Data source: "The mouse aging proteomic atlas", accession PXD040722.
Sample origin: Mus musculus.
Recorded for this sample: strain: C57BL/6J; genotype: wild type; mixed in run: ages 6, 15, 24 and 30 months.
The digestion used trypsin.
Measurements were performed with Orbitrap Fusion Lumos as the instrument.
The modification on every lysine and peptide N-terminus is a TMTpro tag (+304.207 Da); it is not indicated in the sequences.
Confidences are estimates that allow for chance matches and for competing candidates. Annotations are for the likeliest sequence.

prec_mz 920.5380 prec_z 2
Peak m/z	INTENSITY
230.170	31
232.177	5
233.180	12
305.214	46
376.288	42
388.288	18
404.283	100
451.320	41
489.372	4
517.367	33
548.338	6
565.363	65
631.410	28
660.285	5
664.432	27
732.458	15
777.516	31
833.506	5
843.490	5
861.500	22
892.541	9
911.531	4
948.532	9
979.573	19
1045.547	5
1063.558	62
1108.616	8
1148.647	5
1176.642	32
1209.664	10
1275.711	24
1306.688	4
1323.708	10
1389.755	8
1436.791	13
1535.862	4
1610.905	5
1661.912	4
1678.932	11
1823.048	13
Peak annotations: 305.21 -> tag ion, 376.29 -> a1, 404.28 -> b1, 451.32 -> y1, 489.37 -> a2, 517.37 -> b2, 548.34 -> y2-NH3, 565.36 -> y2, 631.41 -> b3, 664.43 -> y3, 732.46 -> b4, 777.52 -> y4, 833.51 -> a5, 843.49 -> b5-H2O, 861.50 -> b5, 892.54 -> y5, 911.53 -> precursor-H2O++, 948.53 -> b6, 979.57 -> y6, 1045.55 -> b7-H2O, 1063.56 -> b7, 1108.62 -> y7, 1148.65 -> a8, 1176.64 -> b8, 1209.66 -> y8, 1275.71 -> b9, 1306.69 -> y9-NH3, 1323.71 -> y9, 1389.76 -> b10, 1436.79 -> y10
Best hit: VLNTESDLVNK
Estimated probability: 0.99
Molecular formula: C68[13C]14H140N16[15N]4O26 | Error: +0.9 ppm | Explained intensity: 87% | Backbone bonds with an ion: 10 of 10 | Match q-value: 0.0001 | Species: Mus musculus | Neutral mass: 1839.061 Da | Residues whose order the peaks leave open: none